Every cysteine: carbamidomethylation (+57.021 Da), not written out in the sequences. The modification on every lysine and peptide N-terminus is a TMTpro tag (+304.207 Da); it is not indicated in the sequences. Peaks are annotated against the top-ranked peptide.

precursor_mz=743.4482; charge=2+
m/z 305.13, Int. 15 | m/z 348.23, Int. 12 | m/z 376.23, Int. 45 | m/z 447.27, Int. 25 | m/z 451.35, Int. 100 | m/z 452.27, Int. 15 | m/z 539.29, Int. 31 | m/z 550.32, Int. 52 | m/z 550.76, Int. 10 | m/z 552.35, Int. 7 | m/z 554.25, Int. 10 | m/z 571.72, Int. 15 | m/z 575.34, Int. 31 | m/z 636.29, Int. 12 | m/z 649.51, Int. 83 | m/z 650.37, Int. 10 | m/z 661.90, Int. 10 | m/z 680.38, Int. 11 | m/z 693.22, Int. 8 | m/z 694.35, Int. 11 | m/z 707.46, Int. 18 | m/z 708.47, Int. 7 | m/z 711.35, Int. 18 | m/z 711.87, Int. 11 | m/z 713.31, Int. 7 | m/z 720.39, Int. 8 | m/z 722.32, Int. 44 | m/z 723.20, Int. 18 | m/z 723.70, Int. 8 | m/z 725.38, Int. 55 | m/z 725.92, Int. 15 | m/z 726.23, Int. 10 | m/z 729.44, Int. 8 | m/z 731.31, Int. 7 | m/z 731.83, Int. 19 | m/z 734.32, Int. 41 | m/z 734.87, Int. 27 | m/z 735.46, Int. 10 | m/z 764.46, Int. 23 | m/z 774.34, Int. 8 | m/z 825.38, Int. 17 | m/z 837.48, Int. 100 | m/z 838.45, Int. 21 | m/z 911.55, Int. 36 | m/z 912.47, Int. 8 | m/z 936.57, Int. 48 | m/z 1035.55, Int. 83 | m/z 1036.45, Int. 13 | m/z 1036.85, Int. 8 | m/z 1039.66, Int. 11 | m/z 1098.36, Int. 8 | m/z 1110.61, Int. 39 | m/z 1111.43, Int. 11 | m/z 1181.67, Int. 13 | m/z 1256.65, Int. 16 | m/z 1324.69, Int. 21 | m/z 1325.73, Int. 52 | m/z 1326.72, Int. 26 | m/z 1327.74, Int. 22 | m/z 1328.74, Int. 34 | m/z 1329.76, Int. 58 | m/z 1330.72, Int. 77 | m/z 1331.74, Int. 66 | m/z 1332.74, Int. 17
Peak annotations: 451.35 [y1 +K], 550.32 [y2 +V], 649.51 [y3 +V], 764.46 [y4 +D], 911.55 [y5 +F], 1039.66 [y6 +Q], 1110.61 [y7 +A], 376.23 [b1 +A], 447.27 [b2 +A], 575.34 [b3 +Q], 722.32 [b4 +F], 837.48 [b5 +D], 936.57 [b6 +V], 1035.55 [b7 +V], 348.23 [a1], 734.32 [prec-H2O(2+)], 452.27 [y1 iso1], 650.37 [y3 iso1], 723.20 [b4 iso1], 838.45 [b5 iso1], 912.47 [y5 iso1], 1036.45 [b7 iso1], 1111.43 [y7 iso1]
Peptide: AAQFDVVK (very high)
Mods: only the fixed ones; Error: -2.0 ppm; Explained intensity: 52%; Bonds covered: 7 of 7; Species: Homo sapiens; Order not fixed by the main ion series: none

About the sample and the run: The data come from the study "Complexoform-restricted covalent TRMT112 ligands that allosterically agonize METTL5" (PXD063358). The sample was taken from Homo sapiens. Sample details: strain: Ramos; material: cells; extract: streptavidin enrichment of probe-labelled proteins (protein-directed ABPP); method: TMT multiplex, MS3, Orbitrap; multiplexed conditions: DMSO or competitors FWG-1A, FWG-1B, FWG-2A, FWG-2B (50 µM, 3 h) followed by alkyne probes FWG-3A, FWG-3B, FWG-4A, FWG-4B (10 µM, 1 h); fraction: 07. Proteins were cut into peptides with trypsin. MS2 fragmentation method: CID. Fragment masses are of low resolution, good to about 0.5 m/z.